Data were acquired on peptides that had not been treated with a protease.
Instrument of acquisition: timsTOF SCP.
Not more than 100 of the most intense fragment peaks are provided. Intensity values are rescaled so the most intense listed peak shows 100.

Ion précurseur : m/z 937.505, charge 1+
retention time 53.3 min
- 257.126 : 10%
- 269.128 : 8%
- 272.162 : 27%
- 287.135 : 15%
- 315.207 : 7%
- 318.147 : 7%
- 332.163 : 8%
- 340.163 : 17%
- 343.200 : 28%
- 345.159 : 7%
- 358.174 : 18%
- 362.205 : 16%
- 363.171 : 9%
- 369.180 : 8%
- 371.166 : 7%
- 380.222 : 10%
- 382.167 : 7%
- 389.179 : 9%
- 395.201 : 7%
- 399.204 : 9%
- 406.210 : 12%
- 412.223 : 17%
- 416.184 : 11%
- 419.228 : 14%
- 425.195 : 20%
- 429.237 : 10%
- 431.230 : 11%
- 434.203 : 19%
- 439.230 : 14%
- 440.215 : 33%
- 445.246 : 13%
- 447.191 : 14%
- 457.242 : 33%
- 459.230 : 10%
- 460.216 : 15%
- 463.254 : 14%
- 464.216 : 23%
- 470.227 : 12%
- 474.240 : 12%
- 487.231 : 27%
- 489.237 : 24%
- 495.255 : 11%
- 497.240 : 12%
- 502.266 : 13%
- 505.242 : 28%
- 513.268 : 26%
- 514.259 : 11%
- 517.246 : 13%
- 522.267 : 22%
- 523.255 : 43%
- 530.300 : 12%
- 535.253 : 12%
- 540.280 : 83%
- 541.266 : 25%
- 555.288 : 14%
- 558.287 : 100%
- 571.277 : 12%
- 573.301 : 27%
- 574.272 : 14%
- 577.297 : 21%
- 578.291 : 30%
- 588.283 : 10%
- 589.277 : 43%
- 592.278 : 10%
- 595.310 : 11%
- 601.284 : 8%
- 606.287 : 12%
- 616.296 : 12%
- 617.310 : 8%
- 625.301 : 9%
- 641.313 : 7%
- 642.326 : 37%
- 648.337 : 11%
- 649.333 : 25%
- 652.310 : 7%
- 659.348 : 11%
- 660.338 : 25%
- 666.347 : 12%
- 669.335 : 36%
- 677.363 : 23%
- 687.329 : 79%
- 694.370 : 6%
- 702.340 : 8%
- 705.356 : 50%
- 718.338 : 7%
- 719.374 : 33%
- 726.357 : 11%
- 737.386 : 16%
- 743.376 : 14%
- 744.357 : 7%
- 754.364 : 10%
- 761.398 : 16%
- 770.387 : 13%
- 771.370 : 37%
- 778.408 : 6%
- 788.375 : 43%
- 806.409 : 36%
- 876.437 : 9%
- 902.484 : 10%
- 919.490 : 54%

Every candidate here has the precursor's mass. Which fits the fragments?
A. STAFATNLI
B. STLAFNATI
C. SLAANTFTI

It's C: SLAANTFTI. Series b and y, matched ions: 1 for A, 2 for B and 10 for C.

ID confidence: 99%
Annotated peaks: 257.13 -> internal AAN; 269.13 -> internal ANT-H2O; 272.16 -> b3+; 287.14 -> internal ANT; 315.21 -> a4+; 343.20 -> b4+; 345.16 -> internal NTF-H2O; 358.17 -> internal AANT; 362.21 -> y3-H2O+; 363.17 -> internal NTF; 380.22 -> y3+; 434.20 -> internal ANTF; 439.23 -> b5-H2O+; 440.22 -> b5-NH3+; 457.24 -> b5+; 463.25 -> y4-H2O+; 464.22 -> internal NTFT; 530.30 -> a6+; 540.28 -> b6-H2O+; 541.27 -> b6-NH3+; 558.29 -> b6+; 577.30 -> y5-H2O+; 578.29 -> y5-NH3+; 595.31 -> y5+; 648.34 -> y6-H2O+; 666.35 -> y6+; 677.36 -> a7+; 705.36 -> b7+; 719.37 -> y7-H2O+; 737.39 -> y7+; 778.41 -> a8+; 806.41 -> b8+; 919.49 -> p-H2O+